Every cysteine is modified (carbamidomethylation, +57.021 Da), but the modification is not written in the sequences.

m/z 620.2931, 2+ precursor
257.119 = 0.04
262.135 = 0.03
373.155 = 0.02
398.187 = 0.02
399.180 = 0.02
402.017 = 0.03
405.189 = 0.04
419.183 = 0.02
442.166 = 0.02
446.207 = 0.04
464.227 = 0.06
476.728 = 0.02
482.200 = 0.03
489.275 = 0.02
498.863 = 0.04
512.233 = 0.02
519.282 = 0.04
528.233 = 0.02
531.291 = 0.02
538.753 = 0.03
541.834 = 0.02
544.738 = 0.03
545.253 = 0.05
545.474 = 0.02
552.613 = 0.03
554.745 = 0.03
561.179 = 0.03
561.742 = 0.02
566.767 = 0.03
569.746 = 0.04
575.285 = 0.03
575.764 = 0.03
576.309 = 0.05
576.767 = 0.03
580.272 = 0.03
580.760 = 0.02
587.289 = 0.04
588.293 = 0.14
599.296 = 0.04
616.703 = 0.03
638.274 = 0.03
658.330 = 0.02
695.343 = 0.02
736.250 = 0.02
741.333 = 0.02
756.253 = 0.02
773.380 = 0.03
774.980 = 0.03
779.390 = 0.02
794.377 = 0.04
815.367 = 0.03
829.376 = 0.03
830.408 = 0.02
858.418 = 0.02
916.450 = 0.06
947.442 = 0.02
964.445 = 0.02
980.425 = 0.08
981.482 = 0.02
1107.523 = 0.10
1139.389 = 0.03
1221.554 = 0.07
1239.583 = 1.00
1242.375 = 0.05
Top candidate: MKGEM(+15.99)ASGGVTR
P(correct): 0.80
Next best: M(+15.99)KGEMASGGVTR (0.05)
From protein: DNA mismatch repair protein MutL (mutL, B8H173); Observed mass: 1238.572 Da
Peak assignments under the best match:
1239.583	prec
588.293	prec-CH4SO²⁺
916.450	y10-CH4SO
576.309	y6
794.377	y8
446.207	b4
489.275	y5

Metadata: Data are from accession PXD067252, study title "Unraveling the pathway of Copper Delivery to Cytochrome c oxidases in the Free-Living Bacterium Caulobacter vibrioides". The sample was sourced from Caulobacter vibrioides NA1000. Conditions of this sample: strain: NA1000; material: whole cells. Enzymatic digestion was performed using trypsin. Measurements were performed with timsTOF Pro as the instrument.